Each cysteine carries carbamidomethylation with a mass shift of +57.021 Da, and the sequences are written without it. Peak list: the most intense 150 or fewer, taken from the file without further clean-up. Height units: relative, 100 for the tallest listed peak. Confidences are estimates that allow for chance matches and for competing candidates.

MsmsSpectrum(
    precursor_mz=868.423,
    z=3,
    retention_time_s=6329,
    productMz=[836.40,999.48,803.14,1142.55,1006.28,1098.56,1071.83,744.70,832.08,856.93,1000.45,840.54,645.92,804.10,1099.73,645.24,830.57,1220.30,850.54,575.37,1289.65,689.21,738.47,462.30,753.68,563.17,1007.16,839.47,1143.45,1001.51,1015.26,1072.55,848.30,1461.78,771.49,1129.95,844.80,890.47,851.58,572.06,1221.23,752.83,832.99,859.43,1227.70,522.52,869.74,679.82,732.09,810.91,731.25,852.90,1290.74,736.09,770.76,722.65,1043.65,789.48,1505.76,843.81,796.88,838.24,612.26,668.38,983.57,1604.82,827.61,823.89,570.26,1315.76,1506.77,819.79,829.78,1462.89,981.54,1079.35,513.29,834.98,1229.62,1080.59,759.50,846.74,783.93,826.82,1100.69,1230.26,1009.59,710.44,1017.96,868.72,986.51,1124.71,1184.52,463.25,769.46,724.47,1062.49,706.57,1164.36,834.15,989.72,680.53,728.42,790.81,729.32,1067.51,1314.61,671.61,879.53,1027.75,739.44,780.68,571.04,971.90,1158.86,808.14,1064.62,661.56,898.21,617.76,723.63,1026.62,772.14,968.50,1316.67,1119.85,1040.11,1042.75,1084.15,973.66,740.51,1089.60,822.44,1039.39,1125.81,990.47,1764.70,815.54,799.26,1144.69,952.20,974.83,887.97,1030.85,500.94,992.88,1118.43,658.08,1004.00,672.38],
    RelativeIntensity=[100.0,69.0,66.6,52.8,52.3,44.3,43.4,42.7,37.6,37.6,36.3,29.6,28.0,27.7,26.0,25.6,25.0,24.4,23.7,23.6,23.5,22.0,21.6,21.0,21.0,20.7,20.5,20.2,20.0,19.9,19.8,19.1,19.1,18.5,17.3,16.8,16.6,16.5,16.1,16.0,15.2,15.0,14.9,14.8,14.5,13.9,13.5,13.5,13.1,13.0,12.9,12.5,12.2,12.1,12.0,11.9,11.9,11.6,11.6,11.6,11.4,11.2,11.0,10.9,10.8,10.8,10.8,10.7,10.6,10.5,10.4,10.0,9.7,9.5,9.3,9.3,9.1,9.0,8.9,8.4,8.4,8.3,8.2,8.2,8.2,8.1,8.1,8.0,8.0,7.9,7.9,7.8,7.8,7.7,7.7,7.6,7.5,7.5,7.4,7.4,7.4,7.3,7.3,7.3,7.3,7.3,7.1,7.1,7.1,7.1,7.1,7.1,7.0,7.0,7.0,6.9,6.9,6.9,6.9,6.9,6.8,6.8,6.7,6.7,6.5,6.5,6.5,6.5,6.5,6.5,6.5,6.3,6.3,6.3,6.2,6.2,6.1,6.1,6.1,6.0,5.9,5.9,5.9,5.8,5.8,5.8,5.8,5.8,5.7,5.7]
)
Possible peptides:
1. (fo)-KVNAEGTVDTVFSEVCTYLDSLK (55%)
2. something else (45%)
Marked peaks:
y(4): 462.30
y(5): 575.37
y(6): 738.47
y(7): 839.47
y(8): 999.48
y(9): 1098.56
y(10): 1227.70
y(11): 1314.61
y(12): 1461.78
y(18)++: 1017.96
b(5): 570.26
b(7): 728.42
b(10): 1043.65
b(10)++: 522.52
b(11): 1142.55
b(11)++: 572.06
b(12): 1289.65
b(12)++: 645.24
b(14): 1505.76
b(14)++: 753.68
b(15): 1604.82
b(15)++: 803.14
b(18)++: 1015.26
b(19)++: 1071.83
b(13)-H2O++: 679.82
y(4) isotope: 463.25
y(6) isotope: 739.44
y(8) isotope: 1000.45
y(9) isotope: 1099.73
b(11) isotope: 1143.45
b(12) isotope: 1290.74
y(12) isotope: 1462.89
b(14) isotope: 1506.77

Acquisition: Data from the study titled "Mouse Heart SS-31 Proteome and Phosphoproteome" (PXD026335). Source organism: Mus musculus. Recorded for this sample: material: heart; extract: phosphopeptide enrichment (Fe-IMAC); method: LTQ Orbitrap Velos, CID ion trap MS/MS. Cleaved with trypsin. Fragmentation technique: CID. Expect fragment mass errors of up to 0.5 m/z.